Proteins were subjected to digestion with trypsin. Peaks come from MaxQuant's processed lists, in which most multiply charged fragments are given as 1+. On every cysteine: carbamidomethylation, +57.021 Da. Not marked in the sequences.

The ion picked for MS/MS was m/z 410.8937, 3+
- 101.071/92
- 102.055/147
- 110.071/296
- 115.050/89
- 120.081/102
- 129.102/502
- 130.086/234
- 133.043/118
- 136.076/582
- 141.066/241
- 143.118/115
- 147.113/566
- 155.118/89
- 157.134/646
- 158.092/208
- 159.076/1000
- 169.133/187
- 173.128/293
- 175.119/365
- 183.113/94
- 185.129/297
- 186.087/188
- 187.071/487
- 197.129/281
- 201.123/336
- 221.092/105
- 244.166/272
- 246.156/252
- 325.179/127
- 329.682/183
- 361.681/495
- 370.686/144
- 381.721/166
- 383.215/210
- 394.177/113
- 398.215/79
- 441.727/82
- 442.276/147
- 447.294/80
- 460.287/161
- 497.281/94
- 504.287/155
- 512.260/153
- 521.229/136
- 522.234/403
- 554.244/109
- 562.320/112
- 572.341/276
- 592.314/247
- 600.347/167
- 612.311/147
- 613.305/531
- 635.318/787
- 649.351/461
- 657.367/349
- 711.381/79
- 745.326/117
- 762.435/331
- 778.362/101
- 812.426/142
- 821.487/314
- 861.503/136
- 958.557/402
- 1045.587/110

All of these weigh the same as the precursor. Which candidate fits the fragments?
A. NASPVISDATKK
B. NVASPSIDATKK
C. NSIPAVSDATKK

(A)
Ion types: b and y; matched: 11 for A, 5 for B and 5 for C.

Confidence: 99%
Peak identities: 147.113 [y1] | 447.294 [y4] | 562.320 [y5] | 649.351 [y6] | 325.179 [y6^2+] | 762.435 [y7] | 381.721 [y7^2+] | 861.503 [y8] | 958.557 [y9] | 1045.587 [y10] | 186.087 [b2] | 129.102 [y1-H2O] | 130.086 [y1-NH3] | 158.092 [a2]